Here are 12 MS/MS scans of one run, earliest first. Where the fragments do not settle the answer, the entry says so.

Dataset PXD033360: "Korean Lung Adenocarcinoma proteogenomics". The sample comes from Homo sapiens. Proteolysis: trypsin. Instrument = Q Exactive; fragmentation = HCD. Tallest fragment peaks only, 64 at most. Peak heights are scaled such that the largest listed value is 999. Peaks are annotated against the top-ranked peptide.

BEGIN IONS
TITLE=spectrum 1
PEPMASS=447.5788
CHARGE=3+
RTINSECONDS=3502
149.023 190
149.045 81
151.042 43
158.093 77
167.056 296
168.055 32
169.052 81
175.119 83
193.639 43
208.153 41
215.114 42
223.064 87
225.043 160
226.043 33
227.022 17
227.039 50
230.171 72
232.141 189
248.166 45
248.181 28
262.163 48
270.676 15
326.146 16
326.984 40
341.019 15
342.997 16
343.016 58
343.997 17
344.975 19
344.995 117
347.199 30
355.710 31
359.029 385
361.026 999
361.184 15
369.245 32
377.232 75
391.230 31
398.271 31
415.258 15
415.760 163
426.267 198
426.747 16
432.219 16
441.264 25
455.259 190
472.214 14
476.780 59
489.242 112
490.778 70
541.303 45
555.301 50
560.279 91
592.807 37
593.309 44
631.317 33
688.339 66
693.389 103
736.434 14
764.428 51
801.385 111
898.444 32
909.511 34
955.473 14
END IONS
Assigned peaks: y1 175.12; y2 232.14; y3 361.18; y4 432.22; y5 489.24; y6 560.28; y7 631.32; y8 688.34; y9 801.39; y10 898.44; b1++ 193.64; b3++ 270.68; b5++ 355.71; b6++ 391.23; b7++ 426.75; b8 909.51; b8++ 455.26; b9++ 490.78; b10++ 555.30; y1-NH3 158.09; y2-NH3 215.11; y5-NH3 472.21; b2-NH3 426.27; b3-NH3++ 262.16; b5-NH3 693.39; b5-NH3++ 347.20; b6-NH3 764.43; cleaved tag 230.17
Interpretation: (tmt)-RGPP(ox)GAAGAEGR
Estimated probability: 90%
Formula: C52[13C]4H94N19[15N]O18 | Protein match: Collagen alpha-1(XI) chain (COL11A1, P12107)

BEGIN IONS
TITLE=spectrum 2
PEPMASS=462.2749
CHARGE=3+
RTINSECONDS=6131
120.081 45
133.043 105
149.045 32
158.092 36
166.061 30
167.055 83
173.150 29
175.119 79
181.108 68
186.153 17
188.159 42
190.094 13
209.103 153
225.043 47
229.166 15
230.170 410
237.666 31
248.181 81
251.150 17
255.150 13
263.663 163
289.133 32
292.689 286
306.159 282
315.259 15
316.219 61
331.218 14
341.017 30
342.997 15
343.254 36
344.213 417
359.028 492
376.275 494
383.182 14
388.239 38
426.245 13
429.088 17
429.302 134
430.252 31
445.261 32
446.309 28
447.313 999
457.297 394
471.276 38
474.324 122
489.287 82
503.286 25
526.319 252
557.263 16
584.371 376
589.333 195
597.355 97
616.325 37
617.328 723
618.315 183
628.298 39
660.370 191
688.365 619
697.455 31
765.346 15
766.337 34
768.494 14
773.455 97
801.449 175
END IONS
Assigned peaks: y1 376.28; y2 447.31; y3 584.37; y3++ 292.69; y4 697.46; y5 768.49; b1 344.21; b2 457.30; b3 617.33; b4 688.37; b5 801.45; a1 316.22; a2 429.30; a3 589.33; a4 660.37; a5 773.46; int. HA-CO 181.11; int. HA 209.10; int. IH 251.15; Imm-C(cam) 133.04; cleaved tag 230.17
Interpretation: (tmt)-NLC(cam)AIHAK(tmt)
Estimated probability: 99%
Formula: C55[13C]8H107N15[15N]2O15S | Peptide ends: one end was not made by the enzyme

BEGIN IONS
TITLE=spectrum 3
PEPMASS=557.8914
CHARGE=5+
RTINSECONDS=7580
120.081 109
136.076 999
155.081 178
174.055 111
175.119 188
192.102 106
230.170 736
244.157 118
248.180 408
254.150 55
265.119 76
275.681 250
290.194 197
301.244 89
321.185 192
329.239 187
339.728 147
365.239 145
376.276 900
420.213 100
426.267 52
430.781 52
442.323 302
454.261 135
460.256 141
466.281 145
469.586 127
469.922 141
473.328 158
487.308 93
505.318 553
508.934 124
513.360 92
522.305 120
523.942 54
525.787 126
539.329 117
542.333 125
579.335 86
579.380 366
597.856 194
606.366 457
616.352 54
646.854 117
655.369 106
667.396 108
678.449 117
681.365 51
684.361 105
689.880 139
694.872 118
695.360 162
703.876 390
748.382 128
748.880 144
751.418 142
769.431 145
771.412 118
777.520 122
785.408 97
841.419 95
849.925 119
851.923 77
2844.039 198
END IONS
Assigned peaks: y1 376.28; y2 505.32; y3 606.37; y4 769.43; b1 329.24; b2 442.32; b3 579.38; b3++ 290.19; b4 678.45; b4++ 339.73; b5 777.52; y2-H2O 487.31; y2-H2O++ 244.16; y4-H2O 751.42; y6-H2O++ 454.26; b6-H2O++ 430.78; a1 301.24; int. YT 265.12; Imm-Y 136.08; cleaved tag 230.17
Interpretation: (tmt)-VIHVVTSEMDNYEP(ox)GVYTEK(tmt) as its M+1 isotope
Estimated probability: 65%
Next best: (tmt)-VIHVVTSEM(ox)DNYEPGVYTEK(tmt) as its M+1 isotope (25%)
The peaks do not settle the modification site.
Protein match: Catenin alpha-1 (CTNNA1, P35221)

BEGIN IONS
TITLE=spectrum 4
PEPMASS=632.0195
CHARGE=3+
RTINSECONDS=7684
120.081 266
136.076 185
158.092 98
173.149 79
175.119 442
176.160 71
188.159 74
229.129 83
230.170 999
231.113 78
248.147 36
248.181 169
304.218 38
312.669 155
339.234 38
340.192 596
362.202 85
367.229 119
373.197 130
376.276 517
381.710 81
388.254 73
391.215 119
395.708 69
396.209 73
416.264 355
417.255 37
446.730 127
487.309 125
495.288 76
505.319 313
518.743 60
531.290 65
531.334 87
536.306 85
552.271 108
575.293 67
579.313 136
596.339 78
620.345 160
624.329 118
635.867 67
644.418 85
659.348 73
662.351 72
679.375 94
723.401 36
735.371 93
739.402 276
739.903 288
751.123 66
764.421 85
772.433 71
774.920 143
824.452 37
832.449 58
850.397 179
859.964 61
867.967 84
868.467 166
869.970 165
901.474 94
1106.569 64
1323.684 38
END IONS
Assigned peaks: y1 175.12; y4 416.26; y5 531.29; y6 659.35; y7 772.43; y8 901.47; b1 367.23; b2 495.29; b2++ 248.15; b3 624.33; b3++ 312.67; b4 723.40; b4++ 362.20; b10++ 739.40; b11++ 774.92; b12++ 824.45; b13++ 859.96; y1-NH3 158.09; y2-NH3 229.13; a1 339.23; a3 596.34; cleaved tag 230.17; b10++ 13C 739.90
Interpretation: (tmt)-HQEVLREIQDAVAR as its M+1 isotope
Estimated probability: 99%
Formula: C78[13C]4H138N25[15N]O25 | Protein match: Antigen peptide transporter 2 (TAP2, Q03519)

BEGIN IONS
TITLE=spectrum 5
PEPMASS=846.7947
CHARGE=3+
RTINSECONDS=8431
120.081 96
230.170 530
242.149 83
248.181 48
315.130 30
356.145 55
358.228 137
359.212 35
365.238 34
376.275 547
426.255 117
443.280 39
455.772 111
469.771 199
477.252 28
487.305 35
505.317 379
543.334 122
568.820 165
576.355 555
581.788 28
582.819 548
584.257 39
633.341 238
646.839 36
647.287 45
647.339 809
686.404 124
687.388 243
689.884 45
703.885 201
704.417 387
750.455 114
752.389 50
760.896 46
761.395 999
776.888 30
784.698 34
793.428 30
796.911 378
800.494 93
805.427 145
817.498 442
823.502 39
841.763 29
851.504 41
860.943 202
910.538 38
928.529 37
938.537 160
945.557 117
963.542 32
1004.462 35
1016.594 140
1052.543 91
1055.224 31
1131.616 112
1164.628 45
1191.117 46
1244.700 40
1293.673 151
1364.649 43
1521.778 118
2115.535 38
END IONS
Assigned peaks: y1 376.28; y2 505.32; y3 576.36; y4 704.42; y5 817.50; y6 945.56; y7 1016.59; y8 1131.62; y9 1244.70; y2-H2O 487.31; y4-H2O 686.40; y6-NH3 928.53; int. DAQ 315.13; int. PEE 356.15; int. PEEID 584.26; cleaved tag 230.17
Interpretation: (tmt)-ARQYTSPEEIDAQLQAEK(tmt) as its M+3 isotope
Estimated probability: 90%
Formula: C104[13C]8H181N27[15N]2O37 | Protein match: 28 kDa heat- and acid-stable phosphoprotein (PDAP1, Q13442)

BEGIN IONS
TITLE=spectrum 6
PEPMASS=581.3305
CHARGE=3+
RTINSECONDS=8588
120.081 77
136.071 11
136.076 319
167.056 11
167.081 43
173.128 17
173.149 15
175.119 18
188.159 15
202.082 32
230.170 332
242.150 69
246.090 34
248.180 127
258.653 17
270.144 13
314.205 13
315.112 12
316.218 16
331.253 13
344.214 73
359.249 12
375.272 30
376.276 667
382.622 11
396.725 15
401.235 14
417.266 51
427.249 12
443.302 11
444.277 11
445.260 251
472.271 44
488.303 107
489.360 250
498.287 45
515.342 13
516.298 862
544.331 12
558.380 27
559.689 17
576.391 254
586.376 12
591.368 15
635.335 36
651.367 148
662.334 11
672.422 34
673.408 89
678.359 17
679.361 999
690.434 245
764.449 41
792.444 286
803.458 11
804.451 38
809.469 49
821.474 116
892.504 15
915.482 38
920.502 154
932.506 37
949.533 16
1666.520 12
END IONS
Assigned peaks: y1 376.28; y2 489.36; y3 576.39; y4 690.43; y5 821.47; y6 949.53; b1 344.21; b2 445.26; b3 516.30; b4 679.36; b5 792.44; b6 920.50; y1-NH3 359.25; y3-H2O 558.38; y4-H2O 672.42; y4-NH3 673.41; y5-H2O 803.46; y5-NH3 804.45; y6-NH3 932.51; b2-H2O 427.25; b3-H2O 498.29; b4-NH3 662.33; a1 316.22; a2 417.27; a3 488.30; a4 651.37; a5 764.45; a6 892.50; int. NS 202.08; int. LQ 242.15; int. MN 246.09; Imm-Y 136.08; cleaved tag 230.17
Interpretation: (tmt)-NTAYLQMNSLK(tmt) as its M+1 isotope
Estimated probability: 99%
Formula: C71[13C]8H131N17[15N]2O22S | Protein match: Immunoglobulin heavy variable 3-73 (IGHV3-73, A0A0B4J1V6)

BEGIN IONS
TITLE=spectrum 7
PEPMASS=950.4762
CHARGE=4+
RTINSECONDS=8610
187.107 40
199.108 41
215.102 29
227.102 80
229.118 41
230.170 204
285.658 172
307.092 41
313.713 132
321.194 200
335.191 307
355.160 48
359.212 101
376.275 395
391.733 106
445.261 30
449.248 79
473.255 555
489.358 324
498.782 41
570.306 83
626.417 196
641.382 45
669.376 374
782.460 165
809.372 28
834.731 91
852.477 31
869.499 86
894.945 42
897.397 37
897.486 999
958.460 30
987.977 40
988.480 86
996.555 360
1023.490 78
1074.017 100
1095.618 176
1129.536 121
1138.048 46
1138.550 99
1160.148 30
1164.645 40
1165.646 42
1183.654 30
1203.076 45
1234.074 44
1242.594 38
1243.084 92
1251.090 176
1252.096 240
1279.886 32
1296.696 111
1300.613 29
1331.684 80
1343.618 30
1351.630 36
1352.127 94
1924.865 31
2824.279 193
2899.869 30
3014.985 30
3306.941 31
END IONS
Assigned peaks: y1 376.28; y2 489.36; y3 626.42; y3++ 313.71; y5 869.50; y10 1331.68; y14++ 894.95; y16++ 987.98; y17++ 1023.49; y18++ 1074.02; y19++ 1138.05; y21++ 1251.09; y23++ 1351.63; b1 359.21; b2 473.26; b3 570.31; b4 669.38; b5 782.46; b6 897.49; b7 996.56; b8 1095.62; b10 1296.70; y5-NH3 852.48; y19-NH3++ 1129.54; b9-H2O 1164.65; a2 445.26; a4 641.38; int. VS 187.11; int. PE-CO 199.11; int. DV 215.10; int. PE 227.10; int. LD 229.12; int. PEQ 355.16; cleaved tag 230.17; y16++ 13C 988.48; y19++ 13C 1138.55; b9-H2O 13C 1165.65; y23++ 13C 1352.13
Interpretation: (tmt)-ENPVLDVVSNPEQTAGEERGDGNSGFNEHLK(tmt) as its M+2 isotope
Estimated probability: 98%
Formula: C155[13C]8H256N44[15N]2O58 | Protein match: TP53-binding protein 1 (TP53BP1, Q12888)

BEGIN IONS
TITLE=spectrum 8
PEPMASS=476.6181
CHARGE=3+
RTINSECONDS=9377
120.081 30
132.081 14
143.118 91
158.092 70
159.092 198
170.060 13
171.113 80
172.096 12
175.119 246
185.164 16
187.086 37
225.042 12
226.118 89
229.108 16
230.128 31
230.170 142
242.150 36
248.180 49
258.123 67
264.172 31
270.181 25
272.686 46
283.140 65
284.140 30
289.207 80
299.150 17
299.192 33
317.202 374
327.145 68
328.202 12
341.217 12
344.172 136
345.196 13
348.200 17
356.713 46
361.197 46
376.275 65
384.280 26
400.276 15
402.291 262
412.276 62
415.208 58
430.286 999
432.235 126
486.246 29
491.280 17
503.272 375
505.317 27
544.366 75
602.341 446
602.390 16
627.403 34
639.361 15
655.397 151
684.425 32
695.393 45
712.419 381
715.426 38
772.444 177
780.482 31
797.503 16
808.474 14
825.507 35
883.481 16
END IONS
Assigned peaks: y1 175.12; y2 361.20; y3 432.24; y4 503.27; y5 602.34; y6 715.43; y7 772.44; b1 317.20; b2 430.29; b4 655.40; b5 712.42; b6 825.51; y1-NH3 158.09; y2-NH3 344.17; y3-NH3 415.21; y4-NH3 486.25; y8-NH3 883.48; b2-H2O 412.28; b5-NH3 695.39; b6-NH3 808.47; a1 289.21; a2 402.29; a4 627.40; a5 684.43; a6 797.50; int. GI-CO 143.12; int. GI 171.11; int. PQ 226.12; int. AW-CO 230.13; int. VAA 242.15; int. AW 258.12; int. GIV 270.18; int. PQG 283.14; int. GIVA 341.22; Imm-W 159.09; cleaved tag 230.17
Interpretation: (tmt)-SIPQGIVAAWR as its M+1 isotope
Estimated probability: 99%
Formula: C63[13C]4H108N17[15N]O16 | Protein match: Mesothelin (MSLN, Q13421)

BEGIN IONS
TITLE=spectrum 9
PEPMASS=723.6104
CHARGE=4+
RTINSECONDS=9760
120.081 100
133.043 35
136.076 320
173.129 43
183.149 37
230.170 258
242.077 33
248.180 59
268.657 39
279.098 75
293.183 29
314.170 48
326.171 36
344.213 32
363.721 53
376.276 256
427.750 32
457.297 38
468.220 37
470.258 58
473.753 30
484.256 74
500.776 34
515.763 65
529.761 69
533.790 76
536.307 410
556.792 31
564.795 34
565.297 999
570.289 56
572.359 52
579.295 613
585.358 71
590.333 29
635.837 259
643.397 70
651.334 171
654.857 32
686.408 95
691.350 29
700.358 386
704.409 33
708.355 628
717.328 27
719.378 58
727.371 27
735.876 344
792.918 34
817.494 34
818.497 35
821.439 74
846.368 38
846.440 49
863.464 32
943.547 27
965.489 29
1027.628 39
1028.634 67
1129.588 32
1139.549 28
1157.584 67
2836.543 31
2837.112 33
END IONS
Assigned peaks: y1 376.28; y2 536.31; y2++ 268.66; y3 651.33; y3++ 326.17; y4 708.36; y5 821.44; y7 965.49; b1 344.21; b2 457.30; b3 585.36; b4 686.41; b5 846.44; b8-CH4SO 1157.58; int. LEA 314.17; Imm-C(cam) 133.04; Imm-Y 136.08; cleaved tag 230.17
Interpretation: (tmt)-NLQTC(cam)M(ox)EVLEALYDGSLGDC(cam)K(tmt) as its M+1 isotope
Estimated probability: 99%
Formula: C116[13C]8H202N28[15N]2O42S3 | Protein match: N-alpha-acetyltransferase 15, NatA auxiliary subunit (NAA15, Q9BXJ9)

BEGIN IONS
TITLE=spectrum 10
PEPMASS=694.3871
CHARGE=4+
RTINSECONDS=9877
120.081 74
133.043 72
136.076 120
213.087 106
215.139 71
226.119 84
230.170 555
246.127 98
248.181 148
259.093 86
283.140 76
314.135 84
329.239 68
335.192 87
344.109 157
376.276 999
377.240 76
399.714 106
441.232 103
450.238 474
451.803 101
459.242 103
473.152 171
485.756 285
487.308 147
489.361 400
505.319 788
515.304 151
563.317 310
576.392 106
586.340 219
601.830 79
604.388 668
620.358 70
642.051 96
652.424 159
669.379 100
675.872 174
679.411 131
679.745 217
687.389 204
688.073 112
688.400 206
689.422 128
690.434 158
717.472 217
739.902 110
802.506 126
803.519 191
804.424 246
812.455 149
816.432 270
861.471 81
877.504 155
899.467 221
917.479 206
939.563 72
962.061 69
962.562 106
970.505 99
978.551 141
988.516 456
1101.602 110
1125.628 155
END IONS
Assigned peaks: y1 376.28; y2 489.36; y3 652.42; y4 812.46; b1 377.24; b4 689.42; b5 802.51; b6 939.56; b8 1125.63; b8++ 563.32; b10++ 675.87; b11++ 739.90; b12++ 804.42; y11-NH3++ 816.43; Imm-F 120.08; Imm-C(cam) 133.04; Imm-Y 136.08; cleaved tag 230.17
Interpretation: (tmt)-FLAQLHGEPQQELLQC(cam)YLK(tmt) as its M+1 isotope
Estimated probability: 98%
Formula: C121[13C]8H203N29[15N]2O34S | Protein match: E3 ubiquitin-protein ligase RNF213 (RNF213, Q63HN8)

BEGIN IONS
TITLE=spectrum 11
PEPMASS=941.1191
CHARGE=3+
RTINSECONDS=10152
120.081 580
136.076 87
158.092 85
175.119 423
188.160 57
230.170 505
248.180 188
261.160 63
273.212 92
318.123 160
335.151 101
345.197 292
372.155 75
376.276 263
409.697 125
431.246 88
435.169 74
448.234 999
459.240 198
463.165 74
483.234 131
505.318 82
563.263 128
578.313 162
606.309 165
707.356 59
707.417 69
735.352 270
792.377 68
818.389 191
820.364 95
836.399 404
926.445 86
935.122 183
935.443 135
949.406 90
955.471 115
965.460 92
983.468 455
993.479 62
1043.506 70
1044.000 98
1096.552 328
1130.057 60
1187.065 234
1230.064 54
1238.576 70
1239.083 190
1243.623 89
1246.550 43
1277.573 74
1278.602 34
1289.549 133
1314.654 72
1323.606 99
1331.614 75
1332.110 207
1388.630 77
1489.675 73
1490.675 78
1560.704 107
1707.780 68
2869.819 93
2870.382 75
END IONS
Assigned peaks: y1 175.12; y2 335.15; y3 448.23; y4 563.26; y6 820.36; y7 949.41; y17++ 1043.51; y20++ 1238.58; b1 345.20; b2 459.24; b3 606.31; b4 735.35; b5 836.40; b6 983.47; b7 1096.55; b8 1243.62; b9 1314.65; b18++ 1187.07; y1-NH3 158.09; y2-NH3 318.12; y10-NH3 1289.55; y11-NH3 1388.63; y12-NH3 1489.68; y13-NH3 1560.70; y14-NH3 1707.78; y20-NH3++ 1230.06; b5-H2O 818.39; b6-H2O 965.46; a2 431.25; a3 578.31; a4 707.36; a6 955.47; int. FL 261.16; Imm-F 120.08; cleaved tag 230.17; y17++ 13C 1044.00; y20++ 13C 1239.08; y12-NH3 13C 1490.68
Interpretation: (tmt)-DNFETFLFATVSNREQEDLC(cam)R as its M+1 isotope
Estimated probability: 99%
Formula: C119[13C]4H187N32[15N]O41S | Protein match: NFX1-type zinc finger-containing protein 1 (ZNFX1, Q9P2E3)

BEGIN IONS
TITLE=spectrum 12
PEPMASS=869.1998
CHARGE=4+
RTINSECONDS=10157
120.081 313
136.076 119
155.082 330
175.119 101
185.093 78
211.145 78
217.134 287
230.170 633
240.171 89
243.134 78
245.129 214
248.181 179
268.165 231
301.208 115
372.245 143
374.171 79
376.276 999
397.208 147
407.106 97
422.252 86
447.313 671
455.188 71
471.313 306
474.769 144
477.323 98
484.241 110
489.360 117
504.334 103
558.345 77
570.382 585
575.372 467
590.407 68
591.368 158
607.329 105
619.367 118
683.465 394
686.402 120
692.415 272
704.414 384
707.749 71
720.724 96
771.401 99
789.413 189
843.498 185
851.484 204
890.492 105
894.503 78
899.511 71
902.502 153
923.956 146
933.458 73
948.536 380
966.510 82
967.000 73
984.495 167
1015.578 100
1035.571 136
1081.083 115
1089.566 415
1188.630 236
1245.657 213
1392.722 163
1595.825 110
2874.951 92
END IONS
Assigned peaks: y1 376.28; y2 447.31; y3 575.37; y4 704.41; y5 851.48; y6 948.54; y6++ 474.77; y7 1035.57; b1 301.21; b2 372.25; b3 471.31; b4 570.38; b5 683.47; b6 843.50; b8 1089.57; b9 1188.63; b10 1245.66; b11 1392.72; y3-NH3 558.35; y4-H2O 686.40; int. SP 185.09; int. PF-CO 217.13; int. IE 243.13; int. PF 245.13; int. PFE 374.17; int. C(cam)MD 407.11; Imm-F 120.08; cleaved tag 230.17
Interpretation: (tmt)-AAVVLC(cam)MDVGFTMSNSIP(ox)GIESPFEQAK(tmt) as its M+1 isotope
Estimated probability: 70%
Next best: (tmt)-AAVVLC(cam)MDVGFTM(ox)SNSIPGIESPFEQAK(tmt) as its M+1 isotope (20%)
The peaks do not settle the modification site.
Protein match: X-ray repair cross-complementing protein 5 (XRCC5, P13010)